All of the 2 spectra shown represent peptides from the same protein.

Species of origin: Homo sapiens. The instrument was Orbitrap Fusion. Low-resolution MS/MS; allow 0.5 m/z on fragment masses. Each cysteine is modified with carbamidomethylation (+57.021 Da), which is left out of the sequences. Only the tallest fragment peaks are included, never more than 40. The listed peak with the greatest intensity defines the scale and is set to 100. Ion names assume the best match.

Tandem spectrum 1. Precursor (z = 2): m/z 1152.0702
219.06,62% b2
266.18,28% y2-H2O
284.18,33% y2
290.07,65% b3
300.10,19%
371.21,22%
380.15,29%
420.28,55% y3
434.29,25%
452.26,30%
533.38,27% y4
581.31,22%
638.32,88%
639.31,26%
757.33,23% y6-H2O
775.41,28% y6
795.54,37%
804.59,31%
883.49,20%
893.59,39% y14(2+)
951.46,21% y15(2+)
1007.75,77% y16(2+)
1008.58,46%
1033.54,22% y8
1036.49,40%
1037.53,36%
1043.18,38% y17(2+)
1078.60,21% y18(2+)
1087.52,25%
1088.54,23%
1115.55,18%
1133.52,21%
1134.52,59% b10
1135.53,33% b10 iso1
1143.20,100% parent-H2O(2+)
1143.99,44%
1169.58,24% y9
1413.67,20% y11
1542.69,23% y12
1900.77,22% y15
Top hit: FAALDNEEEDK[Label:13C(6)15N(2)]EEEIIK[Label:13C(6)15N(2)]EK[Label:13C(6)15N(2)]
How sure: 99%

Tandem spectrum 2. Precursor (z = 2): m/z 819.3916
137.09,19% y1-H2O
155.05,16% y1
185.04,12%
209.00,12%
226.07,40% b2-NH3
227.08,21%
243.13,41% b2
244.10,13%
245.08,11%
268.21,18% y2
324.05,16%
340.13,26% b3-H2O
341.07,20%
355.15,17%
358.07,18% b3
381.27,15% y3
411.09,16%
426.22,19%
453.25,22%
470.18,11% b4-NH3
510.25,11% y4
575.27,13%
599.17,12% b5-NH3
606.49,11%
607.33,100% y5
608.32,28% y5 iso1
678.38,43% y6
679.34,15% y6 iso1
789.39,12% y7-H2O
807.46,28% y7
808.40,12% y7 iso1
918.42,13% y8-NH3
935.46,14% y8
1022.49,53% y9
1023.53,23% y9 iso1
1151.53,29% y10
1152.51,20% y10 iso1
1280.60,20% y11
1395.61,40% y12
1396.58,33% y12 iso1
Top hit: NQDEESQEAPELLK[Label:13C(6)15N(2)]
How sure: 99%

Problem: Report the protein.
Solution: ATP-binding cassette sub-family F member 1 (ABCF1, Q8NE71).

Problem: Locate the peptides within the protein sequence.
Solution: FAALDNEEEDKEEEIIKEK (193-211), NQDEESQEAPELLK (590-603).

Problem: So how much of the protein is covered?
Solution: 33 of the 845 residues, or 4%.